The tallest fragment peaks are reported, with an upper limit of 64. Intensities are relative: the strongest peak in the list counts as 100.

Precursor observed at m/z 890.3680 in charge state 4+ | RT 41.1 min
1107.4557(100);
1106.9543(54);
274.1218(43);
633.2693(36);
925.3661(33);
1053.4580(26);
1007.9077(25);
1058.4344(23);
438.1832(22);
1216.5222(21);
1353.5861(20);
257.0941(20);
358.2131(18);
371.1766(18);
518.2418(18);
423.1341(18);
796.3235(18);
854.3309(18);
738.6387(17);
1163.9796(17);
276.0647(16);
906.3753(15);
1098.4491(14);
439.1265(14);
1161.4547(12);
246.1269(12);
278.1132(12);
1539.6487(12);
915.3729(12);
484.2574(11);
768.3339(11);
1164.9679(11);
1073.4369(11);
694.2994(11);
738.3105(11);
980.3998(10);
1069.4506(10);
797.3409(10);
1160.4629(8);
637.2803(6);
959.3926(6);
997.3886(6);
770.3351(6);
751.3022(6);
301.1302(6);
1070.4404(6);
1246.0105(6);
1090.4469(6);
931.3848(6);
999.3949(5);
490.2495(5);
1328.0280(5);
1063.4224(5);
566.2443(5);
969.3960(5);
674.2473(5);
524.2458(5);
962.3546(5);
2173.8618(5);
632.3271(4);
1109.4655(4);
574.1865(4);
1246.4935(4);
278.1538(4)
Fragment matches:
278.15	y2 +MK
438.18	y3 +C[Carbamidomethyl]
566.24	y4 +Q
637.28	y5 +A
694.30	y6 +G
854.33	y7 +C[Carbamidomethyl]
925.37	y8 +A
1053.46	y9 +K
1216.52	y10 +Y
1353.59	y11 +H
1539.65	y12 +W
770.34	y12++
1007.91	y16++
1058.43	y17++ +T
1106.95	y18++ +P
738.31	y18+++
1163.98	y19++ +N
1063.42	y25+++
274.12	b2 +IC[Carbamidomethyl]
371.18	b3 +P
484.26	b4 +L
906.38	b7 +FC[Carbamidomethyl]D
1069.45	b8 +Y
999.39	y16-NH3++
1098.45	y18-NH3++
246.13	a2
276.06	int. C[Carbamidomethyl]D
278.11	int. YN
301.13	int. HY
358.21	int. PLF
423.13	int. FC[Carbamidomethyl]D
439.13	int. C[Carbamidomethyl]DY
518.24	int. C[Carbamidomethyl]PLF
633.27	int. PLFC[Carbamidomethyl]D
674.25	int. PTGEC[Carbamidomethyl]E
738.64	y18+++ 13C
1107.46	y18++ 13C
ID: IC[Carbamidomethyl]PLFC[Carbamidomethyl]DYYNPTGEC[Carbamidomethyl]EWHYKAC[Carbamidomethyl]GAQC[Carbamidomethyl]MK (confident)
Modifications: carbamidomethylation on C2, carbamidomethylation on C6, carbamidomethylation on C15, carbamidomethylation on C22 and carbamidomethylation on C26 | Elemental formula: C154H220N40O46S6 | Calculated mass: 3557.4430 Da | Measured neutral mass: 3557.443 Da

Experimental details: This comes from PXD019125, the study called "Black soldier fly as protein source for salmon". This one is from Salmo salar. Protease for the digest: trypsin. Instrument and fragmentation method: Q Exactive, HCD.